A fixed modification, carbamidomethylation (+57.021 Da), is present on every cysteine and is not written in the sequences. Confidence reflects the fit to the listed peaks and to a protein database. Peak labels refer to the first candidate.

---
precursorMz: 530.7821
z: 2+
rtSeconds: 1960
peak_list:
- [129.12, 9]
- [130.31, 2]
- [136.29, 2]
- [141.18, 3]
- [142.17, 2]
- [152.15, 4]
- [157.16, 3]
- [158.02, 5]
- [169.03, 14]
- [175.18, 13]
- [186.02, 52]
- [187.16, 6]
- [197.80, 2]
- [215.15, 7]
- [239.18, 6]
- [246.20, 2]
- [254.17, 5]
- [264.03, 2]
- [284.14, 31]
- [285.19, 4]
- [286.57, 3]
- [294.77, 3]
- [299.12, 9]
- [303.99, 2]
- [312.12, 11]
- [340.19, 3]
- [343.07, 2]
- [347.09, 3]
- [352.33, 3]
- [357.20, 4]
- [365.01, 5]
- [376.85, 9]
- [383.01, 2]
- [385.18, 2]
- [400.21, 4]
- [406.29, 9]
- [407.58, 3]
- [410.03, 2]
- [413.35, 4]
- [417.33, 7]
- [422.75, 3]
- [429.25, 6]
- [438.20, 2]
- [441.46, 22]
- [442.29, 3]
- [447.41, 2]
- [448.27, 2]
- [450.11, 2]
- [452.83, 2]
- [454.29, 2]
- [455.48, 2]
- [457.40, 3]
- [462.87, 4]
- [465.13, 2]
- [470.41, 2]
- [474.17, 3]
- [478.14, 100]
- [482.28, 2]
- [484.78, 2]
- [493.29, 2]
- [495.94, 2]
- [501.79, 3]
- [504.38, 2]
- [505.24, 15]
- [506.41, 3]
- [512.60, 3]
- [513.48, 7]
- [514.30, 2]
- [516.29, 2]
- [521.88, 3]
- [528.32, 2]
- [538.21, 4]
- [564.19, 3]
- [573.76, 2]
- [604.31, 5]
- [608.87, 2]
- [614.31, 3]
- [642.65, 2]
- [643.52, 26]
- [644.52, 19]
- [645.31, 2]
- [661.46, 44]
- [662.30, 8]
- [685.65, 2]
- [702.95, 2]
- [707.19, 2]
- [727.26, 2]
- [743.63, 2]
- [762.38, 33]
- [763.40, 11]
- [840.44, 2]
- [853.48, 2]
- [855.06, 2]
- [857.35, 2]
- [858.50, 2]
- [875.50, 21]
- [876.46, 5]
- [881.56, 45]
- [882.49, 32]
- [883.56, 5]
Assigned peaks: 175.18 -> y1; 406.29 -> y3; 505.24 -> y4; 604.31 -> y5; 661.46 -> y6; 762.38 -> y7; 875.50 -> y8; 186.02 -> b2; 299.12 -> b3; 400.21 -> b4; 157.16 -> y1-H2O; 169.03 -> b2-NH3; 538.21 -> b6-H2O; 506.41 -> y4+i; 662.30 -> y6+i; 763.40 -> y7+i; 876.46 -> y8+i
Proposed peptide: GQLTGVVCAR (99%)
PTMs: only the fixed ones | Calculated mass: 1059.5495 Da | Bonds covered: 7 of 9 | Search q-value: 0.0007 | Measured neutral mass: 1059.550 Da | Stretches of unproven order: G1-Q2, C8-A9

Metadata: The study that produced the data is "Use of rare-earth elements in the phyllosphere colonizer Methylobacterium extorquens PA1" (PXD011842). The sample was sourced from Methylorubrum extorquens PA1. Recorded for this sample: strain: PA1; material: bacterial cells. The proteins underwent trypsin digestion. The measurements used Orbitrap Fusion as the mass spectrometer and HCD for fragmentation. Fragment m/z values are accurate only to about 0.5.